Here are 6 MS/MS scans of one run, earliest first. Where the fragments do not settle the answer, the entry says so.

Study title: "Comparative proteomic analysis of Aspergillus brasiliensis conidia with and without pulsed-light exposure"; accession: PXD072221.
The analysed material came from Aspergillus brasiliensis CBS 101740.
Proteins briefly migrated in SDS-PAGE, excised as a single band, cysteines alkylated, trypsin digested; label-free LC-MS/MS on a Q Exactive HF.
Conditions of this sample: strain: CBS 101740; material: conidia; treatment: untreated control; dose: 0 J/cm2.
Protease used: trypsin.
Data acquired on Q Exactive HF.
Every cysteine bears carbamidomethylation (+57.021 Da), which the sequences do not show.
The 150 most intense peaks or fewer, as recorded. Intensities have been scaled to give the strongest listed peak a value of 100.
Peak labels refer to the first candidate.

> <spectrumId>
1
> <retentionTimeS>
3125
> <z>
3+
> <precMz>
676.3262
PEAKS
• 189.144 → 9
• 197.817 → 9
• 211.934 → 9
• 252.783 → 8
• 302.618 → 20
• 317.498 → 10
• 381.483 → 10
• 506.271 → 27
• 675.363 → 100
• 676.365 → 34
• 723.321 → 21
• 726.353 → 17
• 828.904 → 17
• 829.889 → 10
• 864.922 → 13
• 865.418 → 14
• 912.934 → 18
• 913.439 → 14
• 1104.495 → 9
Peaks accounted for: 506.27: y4; 723.32: y6; 828.90: y14^2+; 912.93: y16^2+; 913.44: y16^2+ 13C
Plausible peptides:
1. EAPASVRELEGYGCPFSR isolated at M+2 | toss-up

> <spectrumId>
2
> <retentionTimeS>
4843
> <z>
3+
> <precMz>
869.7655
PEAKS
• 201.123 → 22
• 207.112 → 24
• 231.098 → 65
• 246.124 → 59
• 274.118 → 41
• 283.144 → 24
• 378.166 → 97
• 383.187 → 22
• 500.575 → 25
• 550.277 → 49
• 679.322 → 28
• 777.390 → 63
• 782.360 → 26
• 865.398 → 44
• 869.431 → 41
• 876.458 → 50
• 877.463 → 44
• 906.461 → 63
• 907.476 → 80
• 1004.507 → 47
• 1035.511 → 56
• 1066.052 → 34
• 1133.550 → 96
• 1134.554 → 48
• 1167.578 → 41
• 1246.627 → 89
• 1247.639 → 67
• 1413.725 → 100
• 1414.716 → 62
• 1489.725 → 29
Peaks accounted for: 550.28: y4; 679.32: y5; 1035.51: y8; 1413.73: y12; 274.12: b2; 865.40: b8; 777.39: b15-18^2+; 246.12: a2; 869.43: precursor^3+
Plausible peptides:
1. SWSFASQAAEKPAPLGIWEPFMR isolated at M+1 | toss-up
2. SWSFASQ[+0.9840]AAEKPAPLGIWEPFMR | long shot
The extra dalton could be deamidation or an isotope peak.
Organism: Aspergillus brasiliensis

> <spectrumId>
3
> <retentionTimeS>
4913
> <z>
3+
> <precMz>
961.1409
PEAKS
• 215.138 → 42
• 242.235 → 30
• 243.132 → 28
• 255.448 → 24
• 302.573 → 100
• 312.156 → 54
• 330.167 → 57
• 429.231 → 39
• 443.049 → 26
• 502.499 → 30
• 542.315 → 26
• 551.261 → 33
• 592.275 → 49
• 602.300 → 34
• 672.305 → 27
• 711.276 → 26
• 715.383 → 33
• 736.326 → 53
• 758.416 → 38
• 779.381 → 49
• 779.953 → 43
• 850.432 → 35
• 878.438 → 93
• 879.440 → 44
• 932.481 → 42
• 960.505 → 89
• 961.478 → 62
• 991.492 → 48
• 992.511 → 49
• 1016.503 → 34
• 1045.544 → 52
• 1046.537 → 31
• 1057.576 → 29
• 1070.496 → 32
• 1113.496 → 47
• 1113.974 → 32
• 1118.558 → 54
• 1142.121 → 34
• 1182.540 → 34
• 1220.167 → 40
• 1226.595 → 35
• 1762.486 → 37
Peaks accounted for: 592.28: y5; 736.33: y7; 1182.54: y11; 1113.50: y21^2+; 1226.60: y23^2+; 330.17: b3; 429.23: b4; 542.32: b5; 1016.50: b19^2+; 312.16: b3-18
Plausible peptides:
1. ESIVLIASENFTSHAVFDALGSPM[+15.9949]SNK isolated at M+1 | very likely
Modifications: oxidation on M24
Elemental formula: C126H198N32O43S
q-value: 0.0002
Organism: Aspergillus brasiliensis

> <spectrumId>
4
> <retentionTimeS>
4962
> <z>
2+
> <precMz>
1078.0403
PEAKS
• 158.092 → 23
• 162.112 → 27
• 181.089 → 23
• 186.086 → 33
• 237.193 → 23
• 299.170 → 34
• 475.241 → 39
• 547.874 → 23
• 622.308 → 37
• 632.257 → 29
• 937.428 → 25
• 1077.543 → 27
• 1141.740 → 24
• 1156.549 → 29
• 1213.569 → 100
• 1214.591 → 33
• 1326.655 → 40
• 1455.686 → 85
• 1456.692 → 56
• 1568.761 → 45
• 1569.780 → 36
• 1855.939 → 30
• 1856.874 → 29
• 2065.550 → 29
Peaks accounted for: -
Plausible peptides: unknown

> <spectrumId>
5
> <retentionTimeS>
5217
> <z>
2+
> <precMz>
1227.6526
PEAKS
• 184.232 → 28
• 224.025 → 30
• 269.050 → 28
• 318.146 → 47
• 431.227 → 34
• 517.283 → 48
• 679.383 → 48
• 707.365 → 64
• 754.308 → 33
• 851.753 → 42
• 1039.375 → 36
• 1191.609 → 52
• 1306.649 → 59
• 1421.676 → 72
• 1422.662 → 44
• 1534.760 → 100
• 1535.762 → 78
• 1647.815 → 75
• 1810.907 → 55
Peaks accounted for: 517.28: y4; 1306.65: y11; 1421.68: y12; 1534.76: y13; 1810.91: y15; 318.15: int(PYG); 431.23: int(PYGL); 1535.76: y13 13C
Plausible peptides:
1. IVPYGLYLIDDGQTQFLWVGR isolated at M+1 | very likely
Modifications: none
Elemental formula: C117H173N27O31
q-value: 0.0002
Organism: Aspergillus brasiliensis

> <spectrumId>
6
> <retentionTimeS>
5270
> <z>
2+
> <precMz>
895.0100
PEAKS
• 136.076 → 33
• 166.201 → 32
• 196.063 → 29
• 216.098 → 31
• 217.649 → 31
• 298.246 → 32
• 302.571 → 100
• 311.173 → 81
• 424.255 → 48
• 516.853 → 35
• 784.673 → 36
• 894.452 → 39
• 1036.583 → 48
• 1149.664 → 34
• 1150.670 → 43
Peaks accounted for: 1036.58: y9; 1149.66: y10; 216.10: b2; 311.17: int(NPV); 424.26: int(PVNL); 136.08: imm. Y; 1150.67: y10 13C
Plausible peptides:
1. TNPVNLIFVLAQYAPK isolated at M+1 | toss-up